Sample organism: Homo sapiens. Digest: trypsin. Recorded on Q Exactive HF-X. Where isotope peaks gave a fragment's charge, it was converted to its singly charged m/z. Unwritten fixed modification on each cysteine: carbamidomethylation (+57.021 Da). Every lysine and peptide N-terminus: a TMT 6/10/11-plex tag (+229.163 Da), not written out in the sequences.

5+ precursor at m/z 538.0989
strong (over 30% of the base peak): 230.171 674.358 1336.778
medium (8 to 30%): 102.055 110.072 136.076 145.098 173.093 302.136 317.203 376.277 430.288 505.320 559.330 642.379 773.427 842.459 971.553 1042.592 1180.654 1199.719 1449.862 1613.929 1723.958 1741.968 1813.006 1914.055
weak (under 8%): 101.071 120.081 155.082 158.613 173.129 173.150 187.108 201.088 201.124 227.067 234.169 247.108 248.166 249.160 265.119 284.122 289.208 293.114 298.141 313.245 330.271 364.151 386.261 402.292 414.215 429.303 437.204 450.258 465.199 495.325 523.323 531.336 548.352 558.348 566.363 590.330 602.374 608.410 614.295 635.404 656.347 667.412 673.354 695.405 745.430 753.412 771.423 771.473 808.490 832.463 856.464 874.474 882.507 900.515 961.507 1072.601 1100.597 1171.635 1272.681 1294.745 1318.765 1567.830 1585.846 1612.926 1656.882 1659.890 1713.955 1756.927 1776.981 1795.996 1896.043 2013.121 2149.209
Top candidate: SLEDVTAEYIHKAEHEK [99%]
Theoretical neutral mass: 2685.4582 Da; Error: -0.0 ppm; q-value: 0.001; From protein: Ankycorbin (RAI14, Q9P0K7); Order not fixed by the main ion series: none
Ion assignments:
y1: 376.277
y2: 505.320
y3: 642.379
y4: 771.423
y5: 842.459
y6: 1199.719
y7: 1336.778
y8: 1449.862
y9: 1612.926
y10: 1741.968
y11: 1813.006
y12: 1914.055
y13: 2013.121
b1: 317.203
b2: 430.288
b3: 559.330
b4: 674.358
b5: 773.427
b6: 874.474
y4-H2O: 753.412
y7-H2O: 1318.765
y10-H2O: 1723.958
y12-H2O: 1896.043
b4-H2O: 656.347
b6-H2O: 856.464
a1: 289.208
a2: 402.292
a3: 531.336
a5: 745.430
int. TA-CO: 145.098
int. TA-H2O: 155.082
int. TA: 173.093
int. VT-CO: 173.129
int. AE: 201.088
int. VT: 201.124
int. EY-CO: 265.119
int. TAE-H2O: 284.122
int. EY: 293.114
int. TAE: 302.136
int. AEY: 364.151
int. YIH: 414.215
int. KA: 429.303
int. TAEY: 465.199
int. HK: 495.325
int. KAE: 558.348
int. HKA: 566.363
int. IHK: 608.410
int. HKAE: 695.405
int. YIHK: 771.473
imm. E: 102.055
imm. H: 110.072
imm. Y: 136.076
whole tag: 230.171